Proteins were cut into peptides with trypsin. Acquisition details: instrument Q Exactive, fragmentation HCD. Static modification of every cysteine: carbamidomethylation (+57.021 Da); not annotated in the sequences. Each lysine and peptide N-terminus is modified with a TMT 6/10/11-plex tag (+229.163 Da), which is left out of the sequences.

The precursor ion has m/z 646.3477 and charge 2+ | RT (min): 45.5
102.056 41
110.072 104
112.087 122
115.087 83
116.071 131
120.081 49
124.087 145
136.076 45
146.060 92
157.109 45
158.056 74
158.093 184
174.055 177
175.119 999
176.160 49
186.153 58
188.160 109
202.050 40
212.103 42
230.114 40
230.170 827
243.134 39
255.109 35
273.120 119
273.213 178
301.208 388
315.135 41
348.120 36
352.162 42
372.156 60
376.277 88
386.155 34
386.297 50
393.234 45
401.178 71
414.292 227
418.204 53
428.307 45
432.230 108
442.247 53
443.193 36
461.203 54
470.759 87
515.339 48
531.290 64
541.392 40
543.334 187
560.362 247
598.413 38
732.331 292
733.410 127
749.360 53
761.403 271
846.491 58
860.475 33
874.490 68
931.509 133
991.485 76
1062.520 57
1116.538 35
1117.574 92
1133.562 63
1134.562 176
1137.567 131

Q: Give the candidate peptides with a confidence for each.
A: ALEW[+31.9898]LGADR
Confidence: highly likely

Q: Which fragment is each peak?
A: 175.119 = y1, 418.204 = y4, 531.290 = y5, 749.360 = y6, 991.485 = y8, 301.208 = b1, 414.292 = b2, 543.334 = b3, 761.403 = b4, 874.490 = b5, 931.509 = b6, 1117.574 = b8, 157.109 = y1-H2O, 158.093 = y1-NH3, 273.120 = y2-NH3, 401.178 = y4-NH3, 732.331 = y6-NH3, 273.213 = a1, 386.297 = a2, 515.339 = a3, 733.410 = a4, 846.491 = a5, 243.134 = int(LE), 348.120 = int(EW[+31.9898]), 443.193 = int(LEW[+31.9898]-H2O), 461.203 = int(LEW[+31.9898]), 102.056 = imm(E), 112.087 = imm(R-NH3), 230.170 = tag ion

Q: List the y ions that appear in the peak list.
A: y1, y4, y5, y6 and y8.

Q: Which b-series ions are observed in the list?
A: b1, b2, b3, b4, b5, b6 and b8.